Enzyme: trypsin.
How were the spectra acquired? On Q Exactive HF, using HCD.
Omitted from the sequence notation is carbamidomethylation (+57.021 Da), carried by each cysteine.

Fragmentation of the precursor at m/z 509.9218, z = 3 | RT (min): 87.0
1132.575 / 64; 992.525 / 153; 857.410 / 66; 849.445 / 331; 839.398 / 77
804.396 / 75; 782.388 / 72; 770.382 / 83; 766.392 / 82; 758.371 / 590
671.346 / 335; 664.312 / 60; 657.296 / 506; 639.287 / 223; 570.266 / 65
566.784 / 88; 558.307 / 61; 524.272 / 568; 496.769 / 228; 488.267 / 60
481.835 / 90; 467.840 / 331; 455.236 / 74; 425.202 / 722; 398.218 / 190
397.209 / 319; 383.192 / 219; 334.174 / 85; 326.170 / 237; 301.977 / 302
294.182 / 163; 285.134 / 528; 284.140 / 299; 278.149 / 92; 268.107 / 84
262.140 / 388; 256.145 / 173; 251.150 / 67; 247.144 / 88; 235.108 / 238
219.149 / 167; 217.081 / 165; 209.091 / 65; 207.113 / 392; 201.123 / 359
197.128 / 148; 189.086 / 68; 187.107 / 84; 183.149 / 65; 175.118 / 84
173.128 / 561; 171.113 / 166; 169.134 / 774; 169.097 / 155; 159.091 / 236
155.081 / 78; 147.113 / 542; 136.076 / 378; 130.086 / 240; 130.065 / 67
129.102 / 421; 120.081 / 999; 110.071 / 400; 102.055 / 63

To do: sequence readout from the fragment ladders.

Given a precursor m/z of 509.9218 and a charge of 3+, the neutral mass equals 1526.744 Da.

From a start of water plus a proton (19.018), the y ions read from the C-terminal end:
y1 147.113: +128.095 = K
y2 262.140: +115.027 = D
y3 425.202: +163.062 = Y
y4 524.272: +99.070 = V
y5 671.346: +147.074 = F
y6 758.371: +87.025 = S
Last y ion to whole peptide (MH+): 769.38 = a stretch that the mass alone does not identify

For the b series, read from the N-terminus and start from a proton (1.007):
b2 285.134: +284.127 = maybe F + H; order not shown
b3 398.218: +113.084 = L/I
b4 455.236: +57.018 = G
b5 570.266: +115.030 = D
b6 657.296: +87.030 = S
b7 770.382: +113.086 = L/I
b8 857.410: +87.028 = S

Putting the steps together: [284.127]LGDSLSFVYDK. This is not a full sequence. Mass does not tell L from I, so L stands for either.

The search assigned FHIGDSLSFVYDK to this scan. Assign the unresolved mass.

284.127: FH, 284.127 by calculation
Its calculated mass is 1526.741 Da, and the precursor gives 1526.744.

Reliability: 99%
Ion assignments: 110.071 is imm. H, 120.081 is imm. F, 129.102 is y(1)-H2O, 130.086 is y(1)-NH3, 136.076 is imm. Y, 147.113 is y(1), 171.113 is internal-IG, 173.128 is internal-SL-CO, 201.123 is internal-SL, 207.113 is internal-SF-CO, 219.149 is internal-FV-CO, 235.108 is internal-SF, 247.144 is internal-FV, 251.150 is internal-HI, 262.140 is y(2), 285.134 is b(2), 334.174 is internal-SFV, 398.218 is b(3), 425.202 is y(3), 455.236 is b(4), 524.272 is y(4), 570.266 is b(5), 639.287 is b(6)-H2O, 657.296 is b(6), 671.346 is y(5), 758.371 is y(6), 770.382 is b(7), 839.398 is b(8)-H2O, 857.410 is b(8)